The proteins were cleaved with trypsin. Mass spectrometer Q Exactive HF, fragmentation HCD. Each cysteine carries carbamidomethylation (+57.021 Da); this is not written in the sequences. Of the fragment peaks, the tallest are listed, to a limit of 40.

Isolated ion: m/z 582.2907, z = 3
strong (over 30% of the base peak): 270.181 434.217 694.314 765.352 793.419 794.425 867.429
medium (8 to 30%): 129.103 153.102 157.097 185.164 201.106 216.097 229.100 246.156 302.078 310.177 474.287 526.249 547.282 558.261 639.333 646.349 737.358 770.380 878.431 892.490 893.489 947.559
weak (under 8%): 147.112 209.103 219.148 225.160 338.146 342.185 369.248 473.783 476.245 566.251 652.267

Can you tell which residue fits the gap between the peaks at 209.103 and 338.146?
Subtraction gives 129.043, which matches the residue mass of glutamate (E) (129.043).

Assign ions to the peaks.
129.103 -> y1-H2O, 147.112 -> y1, 201.106 -> internal PM-CO, 209.103 -> b2, 229.100 -> internal PM, 310.177 -> y2, 338.146 -> b3, 342.185 -> internal IPM, 434.217 -> y7²⁺, 526.249 -> y4, 558.261 -> internal PMLSE, 566.251 -> b5, 639.333 -> y5, 694.314 -> b7, 737.358 -> a8, 765.352 -> b8, 770.380 -> y6, 867.429 -> y7, 878.431 -> b9

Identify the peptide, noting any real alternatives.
{"AHELDAGAIPMLSEYK": 0.99}

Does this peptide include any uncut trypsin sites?
Missed cleavages: none.

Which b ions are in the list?
b2, b3, b5, b7, b8 and b9.